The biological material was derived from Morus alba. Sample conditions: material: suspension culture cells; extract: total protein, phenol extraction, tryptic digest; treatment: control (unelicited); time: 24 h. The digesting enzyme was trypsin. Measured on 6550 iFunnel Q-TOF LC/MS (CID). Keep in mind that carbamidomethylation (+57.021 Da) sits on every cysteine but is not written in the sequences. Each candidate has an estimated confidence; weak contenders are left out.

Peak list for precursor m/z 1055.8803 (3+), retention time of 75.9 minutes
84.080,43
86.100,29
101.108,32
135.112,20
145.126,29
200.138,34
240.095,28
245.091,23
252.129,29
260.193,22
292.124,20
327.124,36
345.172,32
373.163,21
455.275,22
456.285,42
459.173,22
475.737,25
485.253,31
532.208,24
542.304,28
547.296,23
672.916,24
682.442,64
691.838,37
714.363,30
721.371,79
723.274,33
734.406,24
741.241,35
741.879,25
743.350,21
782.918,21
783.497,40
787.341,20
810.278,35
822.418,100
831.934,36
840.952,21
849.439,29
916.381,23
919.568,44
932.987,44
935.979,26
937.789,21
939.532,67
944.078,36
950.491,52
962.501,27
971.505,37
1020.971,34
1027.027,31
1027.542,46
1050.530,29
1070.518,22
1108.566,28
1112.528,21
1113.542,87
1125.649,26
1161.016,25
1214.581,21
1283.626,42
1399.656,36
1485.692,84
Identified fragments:
260.193 → y2+ +IK
547.296 → y5+ +GET
721.371 → y7+ +SS
822.418 → y8+ +T
950.491 → y9+ +Q
475.737 → y9++
1113.542 → y10+ +Y
1283.626 → y12+ +GI
1485.692 → y14+ +SD
743.350 → y14++
1020.971 → y19++
1070.518 → y20++ +V
456.285 → b4+
682.442 → b6+ +LL
939.532 → b8+ +EQ
1125.649 → b10+ +SV
734.406 → b13++ +NLD
840.952 → b15++ +NV
1027.027 → b19++
1108.566 → b20++ +Y
782.918 → b14-NH3++
831.934 → b15-H2O++
932.987 → b17-H2O++
1214.581 → b22-NH3++
101.108 → a1+
84.080 → immonium K-NH3
Best match: KVEVLLEQSVNLDNVSDGIYQTSSGETIK [very likely, 90%]
Modified residues: none
Molecular formula: C136H225N35O51
Calculated monoisotopic mass: 3164.6089 Da
Precursor mass error: +3.2 ppm
Cleavages seen: 14 of 28
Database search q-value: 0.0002
Source protein: Apoptosis-inducing factor-A-like protein (L484_012596, W9QTD4)
Location: 188-216
Residues the ladder does not order: K1-V4, E7-Q8, N11-D13, N14-V15, S16-D17, G18-I19, G25-T27, I28-K29